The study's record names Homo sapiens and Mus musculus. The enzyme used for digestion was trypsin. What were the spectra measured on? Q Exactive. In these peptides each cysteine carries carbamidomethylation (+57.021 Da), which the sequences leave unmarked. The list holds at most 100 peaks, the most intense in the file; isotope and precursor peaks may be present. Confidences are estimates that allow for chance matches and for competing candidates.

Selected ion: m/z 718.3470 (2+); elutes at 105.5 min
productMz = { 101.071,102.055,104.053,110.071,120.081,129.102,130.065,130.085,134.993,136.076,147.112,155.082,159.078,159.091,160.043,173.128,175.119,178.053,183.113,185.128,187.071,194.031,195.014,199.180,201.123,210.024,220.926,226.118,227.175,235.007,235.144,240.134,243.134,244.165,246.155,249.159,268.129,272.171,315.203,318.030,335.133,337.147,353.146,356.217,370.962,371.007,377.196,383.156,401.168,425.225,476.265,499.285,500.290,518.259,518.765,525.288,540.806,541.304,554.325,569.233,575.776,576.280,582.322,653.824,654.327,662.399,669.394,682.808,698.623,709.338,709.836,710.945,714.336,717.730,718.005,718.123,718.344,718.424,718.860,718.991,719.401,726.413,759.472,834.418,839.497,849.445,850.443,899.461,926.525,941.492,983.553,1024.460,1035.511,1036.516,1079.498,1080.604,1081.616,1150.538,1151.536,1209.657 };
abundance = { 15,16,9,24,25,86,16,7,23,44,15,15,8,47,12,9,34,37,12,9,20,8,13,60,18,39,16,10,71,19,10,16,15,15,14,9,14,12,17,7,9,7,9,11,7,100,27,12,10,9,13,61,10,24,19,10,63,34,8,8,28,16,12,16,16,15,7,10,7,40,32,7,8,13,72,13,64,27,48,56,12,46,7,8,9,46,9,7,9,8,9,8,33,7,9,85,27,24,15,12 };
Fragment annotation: 175.12: y1 +R; 246.16: y2 +A; 377.20: y3 +M; 476.27: y4 +V; 849.45: y7 +MNK; 425.23: y7^2; 1035.51: y8 +W; 518.26: y8^2; 1150.54: y9 +D; 575.78: y9^2; 653.82: y11^2 +GV; 187.07: b2 +EG; 401.17: b4 +VD; 268.13: b3-18; 383.16: b4-18; 569.23: b5-18; 102.06: a1; 159.08: a2; 709.34: parent-18^2; 718.34: parent^2; 104.05: M immonium; 159.09: W immonium; 518.77: y8^2 M+1; 576.28: y9^2 M+1; 654.33: y11^2 M+1; 709.84: parent-18^2 M+1; 850.44: y7 M+1; 1036.52: y8 M+1; 1151.54: y9 M+1
Peptide call: EGVDWMNKVMAR - near certain, 99%
PTMs: none | Elemental formula: C61H98N18O18S2 | Theoretical neutral mass: 1434.6748 Da | Mass error: +3.2 ppm | Intensity explained: 28% | Residues whose order the peaks leave open: M6-K8
Further peaks fit a co-eluting peptide: LLEPGSLGGIPSPAK (2+, m/z 718.41): 147.11: y1; 227.18: b2; 315.20: y3; 356.22: b3; 499.29: y5; 669.39: y7; 726.41: y8; 839.50: y9; 926.53: y10; 983.55: y11; 1080.60: y12